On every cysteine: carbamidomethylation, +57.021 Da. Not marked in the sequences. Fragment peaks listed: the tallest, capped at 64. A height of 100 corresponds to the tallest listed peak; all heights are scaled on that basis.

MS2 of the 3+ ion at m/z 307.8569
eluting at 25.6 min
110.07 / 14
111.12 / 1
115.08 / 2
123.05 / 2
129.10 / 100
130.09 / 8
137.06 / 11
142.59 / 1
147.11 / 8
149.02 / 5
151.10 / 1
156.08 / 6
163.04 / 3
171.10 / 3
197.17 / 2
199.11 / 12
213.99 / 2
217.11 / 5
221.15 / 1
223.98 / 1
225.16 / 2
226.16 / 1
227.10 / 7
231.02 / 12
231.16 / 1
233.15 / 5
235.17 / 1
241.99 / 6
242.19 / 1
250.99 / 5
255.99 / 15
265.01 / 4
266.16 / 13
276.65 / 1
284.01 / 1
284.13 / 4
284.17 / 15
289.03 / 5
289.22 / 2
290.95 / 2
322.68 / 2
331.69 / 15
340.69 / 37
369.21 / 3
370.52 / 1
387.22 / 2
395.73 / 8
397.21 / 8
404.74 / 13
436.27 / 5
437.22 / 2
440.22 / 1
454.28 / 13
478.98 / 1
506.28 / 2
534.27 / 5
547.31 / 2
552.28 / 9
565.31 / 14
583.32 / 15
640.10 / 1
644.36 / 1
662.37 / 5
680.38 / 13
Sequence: LKPEGIHK (prob. 99%)
Chemical formula: C42H72N12O11; Calculated monoisotopic mass: 920.5444 Da; Protein: Calreticulin-3 (CALR3, Q96L12); Protein positions: 265-272; Measured neutral mass: 920.549 Da; Order not shown by the fragments: G5-I6
Fragment matches:
  110.07 immonium H
  129.10 y1-H2O
  130.09 y1-NH3
  142.59 y2 2+
  147.11 y1
  225.16 b2-NH3
  242.19 b2
  266.16 y2-H2O
  284.13 internal PEG
  284.17 y2
  331.69 y6-H2O 2+
  340.69 y6 2+
  395.73 y7-H2O 2+
  397.21 internal PEGI
  404.74 y7 2+
  436.27 y4-H2O
  437.22 internal EGIH
  454.28 y4
  534.27 internal PEGIH
  565.31 y5-H2O
  583.32 y5
  662.37 y6-H2O
  680.38 y6

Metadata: Sample: Homo sapiens. For these spectra the fragmentation method was HCD.